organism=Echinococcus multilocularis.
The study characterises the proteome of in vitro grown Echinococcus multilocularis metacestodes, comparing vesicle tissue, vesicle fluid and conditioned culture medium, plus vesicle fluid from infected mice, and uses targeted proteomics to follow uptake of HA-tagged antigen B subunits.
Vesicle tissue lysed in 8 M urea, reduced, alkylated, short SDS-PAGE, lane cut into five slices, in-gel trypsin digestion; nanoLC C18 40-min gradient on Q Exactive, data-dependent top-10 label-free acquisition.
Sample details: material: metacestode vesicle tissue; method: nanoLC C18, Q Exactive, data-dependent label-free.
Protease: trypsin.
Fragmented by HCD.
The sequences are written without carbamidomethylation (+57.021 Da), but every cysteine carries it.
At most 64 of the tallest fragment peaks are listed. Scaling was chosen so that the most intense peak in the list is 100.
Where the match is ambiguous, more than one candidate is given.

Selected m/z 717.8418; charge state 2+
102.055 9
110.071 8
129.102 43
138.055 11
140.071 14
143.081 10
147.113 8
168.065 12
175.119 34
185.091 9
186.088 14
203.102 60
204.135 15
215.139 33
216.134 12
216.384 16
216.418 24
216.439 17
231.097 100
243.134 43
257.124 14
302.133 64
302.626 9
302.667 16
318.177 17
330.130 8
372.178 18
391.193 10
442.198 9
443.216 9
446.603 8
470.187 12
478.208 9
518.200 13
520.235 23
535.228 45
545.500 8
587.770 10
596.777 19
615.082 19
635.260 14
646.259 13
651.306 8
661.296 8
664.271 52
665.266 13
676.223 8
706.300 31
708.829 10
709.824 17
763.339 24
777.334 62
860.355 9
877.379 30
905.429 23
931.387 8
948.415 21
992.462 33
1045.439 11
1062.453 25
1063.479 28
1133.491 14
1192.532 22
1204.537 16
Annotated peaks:
  175.12 y1 +R
  391.19 y3 +SE
  520.24 y4 +E
  635.26 y5 +D
  706.30 y6 +A
  777.33 y7 +A
  905.43 y8 +K
  992.46 y9 +S
  1192.53 y11 +EA
  596.78 y11^2
  661.30 y12^2 +E
  243.13 b2 +LE
  372.18 b3 +E
  443.22 b4 +A
  587.77 y11-H2O^2
  215.14 a2
  708.83 prec-H2O^2
  330.13 EEA internal
  102.06 E immonium
Proposed sequence: LEEASKAADESER - 99%
PTMs: none
Elemental formula: C57H95N17O26
Backbone bonds with an ion: 11 of 12
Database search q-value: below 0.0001
Protein match: Tropomyosin 2 (tpm2, B8ZWJ6)
Protein positions: 80-92
Organism: Echinococcus multilocularis
Observed mass: 1433.669 Da
Likely also present: TEAANANVEGCNGK, charge 2, m/z 717.82; its peaks: y1 147.11, y2 204.14, b2 231.10, b3 302.13, y3 318.18, y4 478.21, y5 535.23, y6 664.27, y7 763.34, y8 877.38, y9 948.42, y11 1133.49, y12 1204.54